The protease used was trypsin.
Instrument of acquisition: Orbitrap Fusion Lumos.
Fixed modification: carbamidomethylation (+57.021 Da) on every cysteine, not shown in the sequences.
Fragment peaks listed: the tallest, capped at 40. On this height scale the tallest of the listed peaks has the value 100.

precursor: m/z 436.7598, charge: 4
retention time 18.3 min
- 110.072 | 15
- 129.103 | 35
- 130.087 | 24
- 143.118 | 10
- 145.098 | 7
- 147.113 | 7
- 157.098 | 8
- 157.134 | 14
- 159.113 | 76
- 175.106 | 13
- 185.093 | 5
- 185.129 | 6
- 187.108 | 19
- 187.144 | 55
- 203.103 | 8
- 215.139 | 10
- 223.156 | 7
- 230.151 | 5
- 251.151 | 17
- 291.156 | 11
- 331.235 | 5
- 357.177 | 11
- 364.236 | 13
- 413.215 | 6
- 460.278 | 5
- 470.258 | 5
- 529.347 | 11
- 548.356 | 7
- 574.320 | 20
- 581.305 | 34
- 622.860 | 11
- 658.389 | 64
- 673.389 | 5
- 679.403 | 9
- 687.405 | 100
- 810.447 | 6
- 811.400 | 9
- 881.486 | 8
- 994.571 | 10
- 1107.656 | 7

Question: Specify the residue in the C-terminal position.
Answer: Residue: lysine (K).

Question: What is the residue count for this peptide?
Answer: It has 16 residues.

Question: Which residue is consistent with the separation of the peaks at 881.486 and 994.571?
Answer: The distance between the peaks is 113.085, which fits the residue mass of leucine or isoleucine (L/I), 113.084.

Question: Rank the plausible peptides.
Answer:
  TTAILHLLATKPAHEK	0.99

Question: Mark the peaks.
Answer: 147.113 y1, 413.215 y3, 581.305 y5, 291.156 y5++, 810.447 y7, 881.486 y8, 994.571 y9, 1107.656 y10, 622.860 y11++, 679.403 y12++, 203.103 b2, 129.103 y1-H2O, 130.087 y1-NH3, 185.093 b2-H2O, 175.106 a2, 364.236 ILH internal, 110.072 H immonium

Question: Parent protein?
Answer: CobW C-terminal domain-containing protein (VC_A0527, Q9KM61), residues 19 to 34.

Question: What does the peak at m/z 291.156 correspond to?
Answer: m/z 291.156 is y5++: the last 5 residues (PAHEK), charge 2+.

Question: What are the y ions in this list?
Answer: y1, y3, y5, y7, y8, y9, y10, y11 and y12.